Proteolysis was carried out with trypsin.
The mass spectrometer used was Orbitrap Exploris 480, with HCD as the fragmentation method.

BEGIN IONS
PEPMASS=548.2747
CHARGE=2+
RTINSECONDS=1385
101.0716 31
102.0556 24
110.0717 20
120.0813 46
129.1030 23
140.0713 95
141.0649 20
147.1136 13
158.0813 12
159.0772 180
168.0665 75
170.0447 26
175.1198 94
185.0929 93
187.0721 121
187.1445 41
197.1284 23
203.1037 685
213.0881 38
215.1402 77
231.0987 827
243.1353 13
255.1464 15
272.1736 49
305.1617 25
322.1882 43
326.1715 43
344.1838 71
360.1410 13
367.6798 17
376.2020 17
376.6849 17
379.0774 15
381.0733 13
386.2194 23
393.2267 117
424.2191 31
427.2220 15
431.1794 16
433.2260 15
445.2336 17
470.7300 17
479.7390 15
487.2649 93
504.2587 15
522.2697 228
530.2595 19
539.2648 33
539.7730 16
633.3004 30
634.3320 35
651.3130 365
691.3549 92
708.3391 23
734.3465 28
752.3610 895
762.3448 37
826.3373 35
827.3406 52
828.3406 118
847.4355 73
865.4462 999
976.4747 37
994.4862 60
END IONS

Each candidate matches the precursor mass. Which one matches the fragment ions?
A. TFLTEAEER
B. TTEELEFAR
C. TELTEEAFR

C = TELTEEAFR. For the b and y ions, the match counts are 3 for A, 5 for B and 13 for C.

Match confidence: secure, 99%
Marked peaks: 175.1198 -> y1, 322.1882 -> y2, 393.2267 -> y3, 522.2697 -> y4, 651.3130 -> y5, 752.3610 -> y6, 376.6849 -> y6++, 865.4462 -> y7, 433.2260 -> y7++, 994.4862 -> y8, 231.0987 -> b2, 344.1838 -> b3, 445.2336 -> b4, 305.1617 -> y2-NH3, 376.2020 -> y3-NH3, 504.2587 -> y4-H2O, 633.3004 -> y5-H2O, 734.3465 -> y6-H2O, 367.6798 -> y6-H2O++, 847.4355 -> y7-H2O, 424.2191 -> y7-H2O++, 976.4747 -> y8-H2O, 213.0881 -> b2-H2O, 326.1715 -> b3-H2O, 427.2220 -> b4-H2O, 203.1037 -> a2, 539.2648 -> precursor-H2O++, 187.1445 -> internal-LT-CO, 197.1284 -> internal-LT-H2O, 215.1402 -> internal-LT, 243.1353 -> internal-EL, 360.1410 -> internal-TEE, 431.1794 -> internal-TEEA, 102.0556 -> imm(E), 120.0813 -> imm(F)